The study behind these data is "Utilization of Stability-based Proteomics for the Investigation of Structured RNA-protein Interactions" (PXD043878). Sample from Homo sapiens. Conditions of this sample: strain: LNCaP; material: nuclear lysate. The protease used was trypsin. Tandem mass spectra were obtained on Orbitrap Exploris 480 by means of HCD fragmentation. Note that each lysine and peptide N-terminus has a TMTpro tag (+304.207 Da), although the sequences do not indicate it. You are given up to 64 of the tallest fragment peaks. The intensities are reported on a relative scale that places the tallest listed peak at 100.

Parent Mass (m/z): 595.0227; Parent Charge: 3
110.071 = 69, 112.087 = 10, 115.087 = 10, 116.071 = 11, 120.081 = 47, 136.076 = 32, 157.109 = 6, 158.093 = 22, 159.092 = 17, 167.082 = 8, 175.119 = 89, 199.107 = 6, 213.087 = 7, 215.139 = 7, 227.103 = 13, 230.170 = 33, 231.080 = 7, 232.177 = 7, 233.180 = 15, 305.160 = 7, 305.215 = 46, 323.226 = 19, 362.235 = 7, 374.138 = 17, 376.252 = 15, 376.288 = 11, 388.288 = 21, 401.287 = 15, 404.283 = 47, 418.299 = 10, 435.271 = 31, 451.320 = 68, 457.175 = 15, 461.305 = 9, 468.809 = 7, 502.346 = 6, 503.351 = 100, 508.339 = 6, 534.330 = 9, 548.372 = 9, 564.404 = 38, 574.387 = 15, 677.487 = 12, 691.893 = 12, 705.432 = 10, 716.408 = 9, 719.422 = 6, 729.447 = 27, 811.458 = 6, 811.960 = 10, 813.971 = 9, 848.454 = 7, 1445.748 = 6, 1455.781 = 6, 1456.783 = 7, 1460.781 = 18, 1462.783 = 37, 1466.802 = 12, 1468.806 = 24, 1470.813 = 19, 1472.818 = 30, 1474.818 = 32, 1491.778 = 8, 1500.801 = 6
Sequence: VVPEM[Oxidation]TEILK
Estimated confidence: moderate
Not ruled out: AKQMWEILR (very weak)
Another sequence also explains some of the peaks.
Observed mass: 1782.046 Da
Ions assigned, taking the likeliest candidate: 451.32 y1 +K; 564.40 y2 +L; 677.49 y3 +I; 404.28 b1 +V; 503.35 b2 +V; 729.45 b4 +PE; 376.29 a1; 374.14 int PEM[Oxidation]; 305.22 cleaved tag